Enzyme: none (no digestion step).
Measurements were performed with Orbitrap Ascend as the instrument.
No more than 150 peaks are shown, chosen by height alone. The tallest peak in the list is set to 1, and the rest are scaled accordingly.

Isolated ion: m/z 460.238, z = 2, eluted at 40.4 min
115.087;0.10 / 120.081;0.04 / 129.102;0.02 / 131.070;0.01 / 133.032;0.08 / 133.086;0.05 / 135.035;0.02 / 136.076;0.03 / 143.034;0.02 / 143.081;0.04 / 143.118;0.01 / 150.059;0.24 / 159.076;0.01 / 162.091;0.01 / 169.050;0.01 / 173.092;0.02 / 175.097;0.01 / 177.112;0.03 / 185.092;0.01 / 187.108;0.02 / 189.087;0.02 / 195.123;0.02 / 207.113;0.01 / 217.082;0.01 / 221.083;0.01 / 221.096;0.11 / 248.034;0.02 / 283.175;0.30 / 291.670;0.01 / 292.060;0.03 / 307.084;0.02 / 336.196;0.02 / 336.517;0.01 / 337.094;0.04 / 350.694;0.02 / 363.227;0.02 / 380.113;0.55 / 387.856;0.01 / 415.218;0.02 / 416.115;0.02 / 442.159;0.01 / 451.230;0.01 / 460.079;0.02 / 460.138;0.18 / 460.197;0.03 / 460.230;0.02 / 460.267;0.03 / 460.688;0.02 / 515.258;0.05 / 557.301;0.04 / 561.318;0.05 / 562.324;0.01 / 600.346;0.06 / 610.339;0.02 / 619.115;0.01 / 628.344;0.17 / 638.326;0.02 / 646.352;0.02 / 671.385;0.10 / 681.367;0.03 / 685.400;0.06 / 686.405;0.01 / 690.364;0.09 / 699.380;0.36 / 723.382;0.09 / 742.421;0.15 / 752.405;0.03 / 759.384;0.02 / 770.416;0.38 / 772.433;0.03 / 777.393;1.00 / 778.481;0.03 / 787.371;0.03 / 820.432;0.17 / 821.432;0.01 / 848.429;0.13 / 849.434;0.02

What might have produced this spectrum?
AASERLAAM [99%]

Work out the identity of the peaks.
y7 (777.39) | b8 (770.42) | b7 (699.38) | y1 (150.06) | b6 (628.34) | a8 (742.42) | y8 (848.43) | y2 (221.10) | a2 (115.09) | a7 (671.39) | y6 (690.36) | a6 (600.35) | b5 (515.26) | y5 (561.32) | b2 (143.08) | b8-H2O (752.41) | b7-H2O (681.37) | y7-H2O (759.38) | internal SE-CO (189.09) | y8 M+1 (849.43) | internal SE (217.08) | parent-H2O^2 (451.23) | internal AS (159.08) | y5 M+1 (562.32)

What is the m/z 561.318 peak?
mz=561.318; ion=y5; description=the last 5 residues (RLAAM), charge 1+